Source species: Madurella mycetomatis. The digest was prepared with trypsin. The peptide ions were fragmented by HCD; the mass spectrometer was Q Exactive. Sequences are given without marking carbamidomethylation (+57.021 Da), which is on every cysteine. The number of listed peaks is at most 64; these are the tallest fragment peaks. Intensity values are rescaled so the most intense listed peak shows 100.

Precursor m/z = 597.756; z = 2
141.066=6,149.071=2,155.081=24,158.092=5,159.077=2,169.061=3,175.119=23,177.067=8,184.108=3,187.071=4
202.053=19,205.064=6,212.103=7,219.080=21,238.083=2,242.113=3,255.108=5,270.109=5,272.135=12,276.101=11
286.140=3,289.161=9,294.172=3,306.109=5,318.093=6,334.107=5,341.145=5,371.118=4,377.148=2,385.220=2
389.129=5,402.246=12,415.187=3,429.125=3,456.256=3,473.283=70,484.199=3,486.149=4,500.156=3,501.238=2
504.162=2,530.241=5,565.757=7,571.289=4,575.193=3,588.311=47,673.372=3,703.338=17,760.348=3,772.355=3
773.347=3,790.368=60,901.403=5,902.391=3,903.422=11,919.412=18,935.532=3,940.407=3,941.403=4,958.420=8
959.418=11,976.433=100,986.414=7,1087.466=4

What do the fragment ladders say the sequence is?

The neutral mass is 1193.497 Da for the 2+ precursor at m/z 597.756.

The y series is read from the C-terminus and starts from water plus a proton (19.018):
y1 175.119: +156.101 = R
y2 289.161: +114.042 = N
y3 402.246: +113.085 = L/I
y4 473.283: +71.037 = A
y5 588.311: +115.028 = D
y6 703.338: +115.027 = D
y7 790.368: +87.030 = S
y8 919.412: +129.044 = E
y9 976.433: +57.021 = G
Subtract the last y ion from the whole peptide (MH+): 218.07 = possibly A + M(+15.99), or M + S (order not shown)

Beginning at a proton (1.007), read the b ions from the N-terminus:
b2 219.080: +218.073 = possibly A + M(+15.99), or M + S (order not shown)
b3 276.101: +57.021 = G

From these steps alone: [218.073]GESDDALNR. I and L are not distinguished.

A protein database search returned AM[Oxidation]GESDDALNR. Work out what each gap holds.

The gap of 218.073 is AM[Oxidation], calculated 218.073.
The peptide's calculated mass is 1193.498 Da.

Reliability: 99%
Fragment matches: 175.119 -> y1, 289.161 -> y2, 402.246 -> y3, 473.283 -> y4, 588.311 -> y5, 703.338 -> y6, 790.368 -> y7, 919.412 -> y8, 976.433 -> y9, 219.080 -> b2, 276.101 -> b3, 158.092 -> y1-NH3, 272.135 -> y2-NH3, 385.220 -> y3-NH3, 456.256 -> y4-NH3, 571.289 -> y5-NH3, 772.355 -> y7-H2O, 773.347 -> y7-NH3, 901.403 -> y8-H2O, 902.391 -> y8-NH3, 958.420 -> y9-H2O, 155.081 -> b2-CH4SO, 212.103 -> b3-CH4SO, 341.145 -> b4-CH4SO, 565.757 -> p-CH4SO++, 159.077 -> GE-CO internal, 169.061 -> GE-H2O internal, 177.067 -> M[Oxidation]G-CO internal, 187.071 -> GE internal, 205.064 -> M[Oxidation]G internal, 318.093 -> SDD internal, 334.107 -> M[Oxidation]GE internal, 389.129 -> GESD internal